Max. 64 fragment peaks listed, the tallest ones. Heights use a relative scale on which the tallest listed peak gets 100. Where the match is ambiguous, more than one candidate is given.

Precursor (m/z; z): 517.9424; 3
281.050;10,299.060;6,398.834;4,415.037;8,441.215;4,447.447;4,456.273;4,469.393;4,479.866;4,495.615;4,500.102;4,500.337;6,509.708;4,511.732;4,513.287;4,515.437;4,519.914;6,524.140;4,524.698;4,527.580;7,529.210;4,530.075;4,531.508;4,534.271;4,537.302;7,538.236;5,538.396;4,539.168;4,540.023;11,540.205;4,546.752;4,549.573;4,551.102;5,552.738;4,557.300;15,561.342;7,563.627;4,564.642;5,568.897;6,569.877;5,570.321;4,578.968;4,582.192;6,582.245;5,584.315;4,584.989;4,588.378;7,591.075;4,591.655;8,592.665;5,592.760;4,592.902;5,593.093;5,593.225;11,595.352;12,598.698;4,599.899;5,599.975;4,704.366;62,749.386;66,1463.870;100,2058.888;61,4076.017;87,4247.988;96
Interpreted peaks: 537.302 = y4 | 749.386 = y6 +PD | 557.300 = b5 | 704.366 = b6 +F
Putative peptide: KGELEFVPDKFDK [very likely, 85%]
Modified residues: none; Theoretical neutral mass: 1550.7981 Da; Precursor mass error: +4.7 ppm; Backbone bonds with an ion: 4 of 12; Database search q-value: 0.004; Taxon: Clostridioides difficile; Precursor neutral mass: 1550.805 Da

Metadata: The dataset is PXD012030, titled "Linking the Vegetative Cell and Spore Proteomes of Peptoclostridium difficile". The sample derives from Clostridioides difficile 630. The sample: strain: 630; method: 15N metabolic labelling; ZIC-HILIC fractionation; nanoLC FT-ICR MS/MS. Protease: trypsin.